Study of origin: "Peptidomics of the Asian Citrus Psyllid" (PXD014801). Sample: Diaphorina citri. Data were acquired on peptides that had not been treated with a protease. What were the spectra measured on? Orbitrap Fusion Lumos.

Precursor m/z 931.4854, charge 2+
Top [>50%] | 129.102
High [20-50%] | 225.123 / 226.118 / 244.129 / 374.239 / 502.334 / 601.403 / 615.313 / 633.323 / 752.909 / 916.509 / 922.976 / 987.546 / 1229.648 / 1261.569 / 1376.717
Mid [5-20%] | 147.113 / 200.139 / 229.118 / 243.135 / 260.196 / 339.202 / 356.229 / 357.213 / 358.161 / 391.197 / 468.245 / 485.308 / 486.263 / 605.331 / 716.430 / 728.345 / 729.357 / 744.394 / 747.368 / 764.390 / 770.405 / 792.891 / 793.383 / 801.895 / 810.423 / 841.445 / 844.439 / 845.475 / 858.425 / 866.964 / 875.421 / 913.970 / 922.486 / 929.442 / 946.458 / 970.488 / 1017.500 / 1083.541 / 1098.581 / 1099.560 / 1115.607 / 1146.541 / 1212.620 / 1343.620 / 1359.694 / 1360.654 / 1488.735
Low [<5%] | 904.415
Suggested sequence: (ac)-SLDKFNQAAEDVKNLK
Chance of being right: 0.99
Molecular formula: C81H132N22O28 | Calculated monoisotopic mass: 1860.9581 Da | Matched intensity: 88% | Cleavages seen: 15 of 15 | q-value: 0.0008 | Observed mass: 1860.956 Da | Order not fixed by the main ion series: none
Peak identities:
  129.102 y1-H2O
  147.113 y1
  225.123 b2-H2O
  229.118 int. LD
  243.135 b2
  244.129 int. DK
  260.196 y2
  356.229 y3-H2O
  357.213 y3-NH3
  358.161 b3
  374.239 y3
  391.197 int. DKF
  468.245 b4-H2O
  485.308 y4-NH3
  502.334 y4
  601.403 y5
  605.331 a5
  615.313 b5-H2O
  633.323 b5
  716.430 y6
  729.357 b6-H2O
  744.394 y13-NH3(2+)
  747.368 b6
  752.909 y13(2+)
  792.891 b14-H2O(2+)
  793.383 b14-NH3(2+)
  801.895 b14(2+)
  810.423 y14(2+)
  845.475 y7
  858.425 b15(2+)
  866.964 y15(2+)
  875.421 b7
  916.509 y8
  922.486 precursor-H2O(2+)
  922.976 precursor-NH3(2+)
  929.442 b8-NH3
  946.458 b8
  987.546 y9
  1017.500 b9
  1098.581 y10-NH3
  1115.607 y10
  1146.541 b10
  1212.620 y11-NH3
  1229.648 y11
  1261.569 b11
  1343.620 b12-NH3
  1359.694 y12-NH3
  1376.717 y12
  1488.735 b13